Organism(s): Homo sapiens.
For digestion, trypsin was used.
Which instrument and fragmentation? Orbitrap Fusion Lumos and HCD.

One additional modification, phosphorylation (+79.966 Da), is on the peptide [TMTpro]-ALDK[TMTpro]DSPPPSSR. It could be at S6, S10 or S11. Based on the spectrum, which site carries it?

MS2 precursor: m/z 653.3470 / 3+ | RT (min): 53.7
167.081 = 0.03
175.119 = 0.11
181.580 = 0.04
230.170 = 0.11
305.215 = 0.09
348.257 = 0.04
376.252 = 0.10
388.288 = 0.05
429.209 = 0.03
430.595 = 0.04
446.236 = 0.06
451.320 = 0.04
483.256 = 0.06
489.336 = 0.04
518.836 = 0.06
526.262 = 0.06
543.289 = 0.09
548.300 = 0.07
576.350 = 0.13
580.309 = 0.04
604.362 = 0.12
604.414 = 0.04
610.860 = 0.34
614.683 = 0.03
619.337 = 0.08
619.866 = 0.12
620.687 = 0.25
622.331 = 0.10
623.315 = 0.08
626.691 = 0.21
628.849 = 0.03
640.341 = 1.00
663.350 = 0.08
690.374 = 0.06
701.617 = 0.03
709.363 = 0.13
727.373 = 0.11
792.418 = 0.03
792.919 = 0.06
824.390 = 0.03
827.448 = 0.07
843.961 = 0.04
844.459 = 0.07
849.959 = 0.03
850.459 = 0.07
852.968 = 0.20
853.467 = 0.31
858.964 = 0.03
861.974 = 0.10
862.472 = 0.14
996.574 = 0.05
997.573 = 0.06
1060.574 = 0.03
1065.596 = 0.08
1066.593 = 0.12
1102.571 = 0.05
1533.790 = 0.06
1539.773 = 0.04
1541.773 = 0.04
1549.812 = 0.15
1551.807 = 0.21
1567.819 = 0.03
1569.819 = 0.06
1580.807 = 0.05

Position of the modification: S6. Written out: [TMTpro]-ALDK[TMTpro]DS[Phospho]PPPSSR. A fit to y4+ at 446.236, y5+ at 543.289 and y6+ at 640.341 is obtained with S6 and not with S10. For y4+ at 446.236, y5+ at 543.289 and y6+ at 640.341, S6 gives a match and placement on S11 gives none.

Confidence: confident, 99%
Assignments: 175.119 -> y1+ | 305.215 -> tag ion | 348.257 -> a1+ | 376.252 -> b1+ | 429.209 -> y4-NH3+ | 446.236 -> y4+ | 489.336 -> b2+ | 518.836 -> b4++ | 526.262 -> y5-NH3+ | 543.289 -> y5+ | 576.350 -> b5++ | 604.362 -> b3+ | 610.860 -> b6-H3PO4++ | 620.687 -> precursor-H3PO4+++ | 622.331 -> y6-H2O+ | 623.315 -> y6-NH3+ | 628.849 -> y9-H3PO4++ | 640.341 -> y6+ | 709.363 -> y7-H3PO4+ | 824.390 -> y8-H3PO4+